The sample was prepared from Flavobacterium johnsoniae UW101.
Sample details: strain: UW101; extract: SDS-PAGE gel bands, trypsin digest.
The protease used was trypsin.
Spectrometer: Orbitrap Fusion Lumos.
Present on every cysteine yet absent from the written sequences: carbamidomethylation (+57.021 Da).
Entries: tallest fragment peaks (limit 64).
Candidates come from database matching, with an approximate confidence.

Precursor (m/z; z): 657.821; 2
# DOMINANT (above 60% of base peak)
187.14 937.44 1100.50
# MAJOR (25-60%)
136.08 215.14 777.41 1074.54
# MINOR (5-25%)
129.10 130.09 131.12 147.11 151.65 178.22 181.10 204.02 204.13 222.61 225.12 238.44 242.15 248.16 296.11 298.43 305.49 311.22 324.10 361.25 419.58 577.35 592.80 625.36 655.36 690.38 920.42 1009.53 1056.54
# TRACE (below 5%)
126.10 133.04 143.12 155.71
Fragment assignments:
m/z 129.10: y1-H2O
m/z 130.09: y1-NH3
m/z 133.04: immonium C(cam)
m/z 136.08: immonium Y
m/z 147.11: y1
m/z 187.14: a2
m/z 215.14: b2
m/z 242.15: int QL
m/z 248.16: y2
m/z 296.11: int YC-CO
m/z 324.10: int YC
m/z 361.25: y3
m/z 690.38: y6
m/z 777.41: y7
m/z 920.42: y8-NH3
m/z 937.44: y8
m/z 1100.50: y9
Candidate peptides:
* TLYCSSNQLTK 0.99
Modified residues: only the fixed ones
Elemental formula: C55H91N15O20S
Calculated monoisotopic mass: 1313.6286 Da
Protein: Secretion system C-terminal sorting domain-containing protein (Fjoh_1188, A5FKP5)